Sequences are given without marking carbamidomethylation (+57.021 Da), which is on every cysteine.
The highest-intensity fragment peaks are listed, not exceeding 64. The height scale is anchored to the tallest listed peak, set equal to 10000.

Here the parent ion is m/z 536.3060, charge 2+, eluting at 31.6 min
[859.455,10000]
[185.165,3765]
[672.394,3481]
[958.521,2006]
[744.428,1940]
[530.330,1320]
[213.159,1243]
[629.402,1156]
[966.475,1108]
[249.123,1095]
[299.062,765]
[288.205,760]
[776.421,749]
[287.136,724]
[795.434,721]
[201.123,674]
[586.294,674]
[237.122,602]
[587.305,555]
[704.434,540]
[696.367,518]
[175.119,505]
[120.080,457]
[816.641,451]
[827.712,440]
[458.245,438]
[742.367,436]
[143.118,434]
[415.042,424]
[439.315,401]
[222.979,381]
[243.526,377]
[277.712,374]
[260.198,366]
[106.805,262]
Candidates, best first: {"IVDDVIELR": 0.99}
Error: +0.3 ppm | Matched intensity: 57% | Bonds covered: 7 of 8 | Protein's organism: Ferrimicrobium acidiphilum | Measured neutral mass: 1070.597 Da
Marked peaks: 175.119 = y1, 185.165 = a2, 213.159 = b2, 288.205 = y2, 530.330 = y4, 629.402 = y5, 744.428 = y6, 859.455 = y7, 958.521 = y8

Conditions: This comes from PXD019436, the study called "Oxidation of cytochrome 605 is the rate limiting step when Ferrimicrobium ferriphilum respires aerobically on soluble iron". The origin of the sample is Ferrimicrobium acidiphilum DSM 19497. Sample details: strain: DSM 19497; material: cells. Enzymatic digestion was performed using trypsin. Spectra were recorded on Orbitrap Fusion using HCD fragmentation.